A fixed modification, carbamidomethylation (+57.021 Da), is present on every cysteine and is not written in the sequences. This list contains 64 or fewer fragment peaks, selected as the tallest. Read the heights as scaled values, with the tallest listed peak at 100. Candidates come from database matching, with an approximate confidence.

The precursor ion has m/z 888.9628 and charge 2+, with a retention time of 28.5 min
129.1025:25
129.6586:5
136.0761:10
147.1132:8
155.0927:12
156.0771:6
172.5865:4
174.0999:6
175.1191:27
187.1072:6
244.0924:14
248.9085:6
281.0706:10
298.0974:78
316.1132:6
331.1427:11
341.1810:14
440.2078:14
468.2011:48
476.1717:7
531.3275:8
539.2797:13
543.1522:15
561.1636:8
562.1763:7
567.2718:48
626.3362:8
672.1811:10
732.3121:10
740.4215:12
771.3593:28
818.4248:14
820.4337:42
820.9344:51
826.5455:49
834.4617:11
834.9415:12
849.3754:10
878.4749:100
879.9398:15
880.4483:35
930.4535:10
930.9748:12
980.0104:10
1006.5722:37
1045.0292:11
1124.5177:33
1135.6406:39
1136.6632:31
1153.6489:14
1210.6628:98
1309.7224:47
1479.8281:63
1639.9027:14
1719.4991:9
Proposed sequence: HCGLVGFKPSYGLVSR 99%
PTMs: only the fixed ones | Elemental formula: C80H125N23O21S | Theoretical neutral mass: 1775.9141 Da | Precursor error: -1.7 ppm | Taxon: Homo sapiens | Neutral mass: 1775.911 Da | Stretches of unproven order: G3-L4, P9-Y11, G12-S15
Fragment matches: 136.0761 immonium Y, 175.1191 y1, 187.1072 int VS, 298.0974 b2, 331.1427 int CGL, 440.2078 a4, 468.2011 b4, 531.3275 y5, 539.2797 a5, 567.2718 b5, 740.4215 y14^2, 771.3593 b7, 820.4337 y15^2, 820.9344 y15^2+i, 878.4749 y8, 880.4483 precursor-NH3^2, 1006.5722 y9, 1135.6406 y10-H2O, 1153.6489 y10, 1210.6628 y11, 1309.7224 y12, 1479.8281 y14

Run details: The specimen is from Homo sapiens. Sample conditions: run type: fraction series; strain: Hep3B; material: cells; health: hepatocellular carcinoma; method: Q Exactive, data-dependent LC-MS/MS; fraction: fraction 17. Fragmentation type: HCD.